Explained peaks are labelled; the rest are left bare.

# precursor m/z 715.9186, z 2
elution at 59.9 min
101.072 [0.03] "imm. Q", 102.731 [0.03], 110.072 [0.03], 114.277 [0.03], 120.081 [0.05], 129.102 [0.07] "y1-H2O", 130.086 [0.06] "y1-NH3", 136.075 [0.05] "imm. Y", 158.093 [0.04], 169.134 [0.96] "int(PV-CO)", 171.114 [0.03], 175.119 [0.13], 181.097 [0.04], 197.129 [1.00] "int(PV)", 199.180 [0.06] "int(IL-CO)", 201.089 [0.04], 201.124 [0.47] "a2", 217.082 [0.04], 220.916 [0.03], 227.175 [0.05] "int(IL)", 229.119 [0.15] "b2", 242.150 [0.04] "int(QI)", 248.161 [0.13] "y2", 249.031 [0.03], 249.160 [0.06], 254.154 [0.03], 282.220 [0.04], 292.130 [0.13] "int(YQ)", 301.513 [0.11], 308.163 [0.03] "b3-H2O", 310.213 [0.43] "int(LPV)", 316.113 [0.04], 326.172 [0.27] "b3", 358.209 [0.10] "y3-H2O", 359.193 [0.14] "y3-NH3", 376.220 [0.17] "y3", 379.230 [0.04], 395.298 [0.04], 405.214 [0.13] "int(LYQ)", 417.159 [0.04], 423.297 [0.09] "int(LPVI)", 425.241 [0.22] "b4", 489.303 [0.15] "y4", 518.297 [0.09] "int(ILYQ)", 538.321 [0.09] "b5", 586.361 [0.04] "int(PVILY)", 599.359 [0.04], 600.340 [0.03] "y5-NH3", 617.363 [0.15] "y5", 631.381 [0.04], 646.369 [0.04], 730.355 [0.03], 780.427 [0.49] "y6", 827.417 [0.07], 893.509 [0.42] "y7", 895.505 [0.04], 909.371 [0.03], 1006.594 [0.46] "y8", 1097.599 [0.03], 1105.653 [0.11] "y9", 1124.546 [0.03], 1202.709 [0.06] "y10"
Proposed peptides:
#1 DLPVILYQIQTK - 99%
Elemental formula: C67H111N15O19
Intensity explained: 84%
Cleavages seen: 9 of 11
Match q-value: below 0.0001

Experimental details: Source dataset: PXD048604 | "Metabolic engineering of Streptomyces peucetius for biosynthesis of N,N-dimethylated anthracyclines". Organism of origin: Streptomyces peucetius subsp. caesius. The peptides result from digestion with trypsin. Tandem mass spectra were obtained on Q Exactive HF by means of HCD fragmentation.